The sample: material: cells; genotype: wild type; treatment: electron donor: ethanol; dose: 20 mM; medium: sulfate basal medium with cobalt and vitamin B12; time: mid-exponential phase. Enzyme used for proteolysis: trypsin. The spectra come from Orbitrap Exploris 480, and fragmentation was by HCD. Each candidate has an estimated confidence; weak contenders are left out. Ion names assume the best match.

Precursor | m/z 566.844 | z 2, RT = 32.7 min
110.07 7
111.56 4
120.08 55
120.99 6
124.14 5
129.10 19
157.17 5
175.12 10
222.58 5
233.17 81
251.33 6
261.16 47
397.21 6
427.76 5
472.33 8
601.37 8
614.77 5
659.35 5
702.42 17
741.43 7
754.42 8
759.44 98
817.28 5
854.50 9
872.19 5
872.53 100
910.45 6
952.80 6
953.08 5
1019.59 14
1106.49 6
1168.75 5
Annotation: 175.12 = y1; 472.33 = y4; 601.37 = y5; 702.42 = y6; 759.44 = y7; 872.53 = y8; 1019.59 = y9; 261.16 = b2; 741.43 = y7-18; 854.50 = y8-18; 427.76 = y8-18(2+); 233.17 = a2; 120.08 = imm(F)
Leading candidate: LFLGTEALIR
Est. probability: 99%
Close rivals: none
Chemical formula: C53H89N13O14
Calculated monoisotopic mass: 1131.6652 Da
Intensity explained: 80%
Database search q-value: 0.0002
From protein: Uncharacterized protein (C3Y92_02970, A0A4P6HH09)
Location: 29-38
Observed mass: 1131.673 Da
Order not shown by the fragments: A7-I9